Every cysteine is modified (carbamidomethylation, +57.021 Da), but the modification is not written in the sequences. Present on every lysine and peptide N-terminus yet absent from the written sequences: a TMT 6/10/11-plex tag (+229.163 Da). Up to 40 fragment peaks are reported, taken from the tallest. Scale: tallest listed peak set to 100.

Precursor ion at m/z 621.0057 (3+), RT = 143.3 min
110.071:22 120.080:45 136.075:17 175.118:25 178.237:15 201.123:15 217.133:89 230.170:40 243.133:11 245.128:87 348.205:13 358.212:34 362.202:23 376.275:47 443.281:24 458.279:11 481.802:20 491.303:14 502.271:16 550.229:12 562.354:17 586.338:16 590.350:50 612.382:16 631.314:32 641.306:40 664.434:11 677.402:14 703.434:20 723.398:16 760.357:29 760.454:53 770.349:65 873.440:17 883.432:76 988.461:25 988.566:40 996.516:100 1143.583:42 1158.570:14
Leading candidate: VNFLGLDLEEQQAR, 99%
Chemical formula: C79[13C]4H134N21[15N]O26
Bond coverage: 10 of 13
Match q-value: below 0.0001
Protein's organism: Felis catus
Neutral mass: 1859.995 Da
Order not shown by the fragments: V1-N2, Q11-A13
What each peak is:
110.071 22 ?
120.080 45 imm. F
136.075 17 ?
175.118 25 y1
178.237 15 ?
201.123 15 ?
217.133 89 ?
230.170 40 intact tag
243.133 11 ?
245.128 87 ?
348.205 13 ?
358.212 34 ?
362.202 23 ?
376.275 47 ?
443.281 24 b2
458.279 11 ?
481.802 20 ?
491.303 14 ?
502.271 16 y4
550.229 12 ?
562.354 17 a3
586.338 16 ?
590.350 50 b3
612.382 16 ?
631.314 32 y5
641.306 40 ?
664.434 11 ?
677.402 14 ?
703.434 20 b4
723.398 16 ?
760.357 29 y6
760.454 53 b5
770.349 65 ?
873.440 17 y7
883.432 76 ?
988.461 25 y8
988.566 40 b7
996.516 100 ?
1143.583 42 ?
1158.570 14 y10

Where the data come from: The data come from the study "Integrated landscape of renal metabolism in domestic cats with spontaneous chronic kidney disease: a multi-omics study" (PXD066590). In terms of species, the sample is from Felis catus. Sample conditions: material: kidney cortex. The protein sample was treated with trypsin for digestion. Spectra were acquired on Orbitrap Fusion Lumos.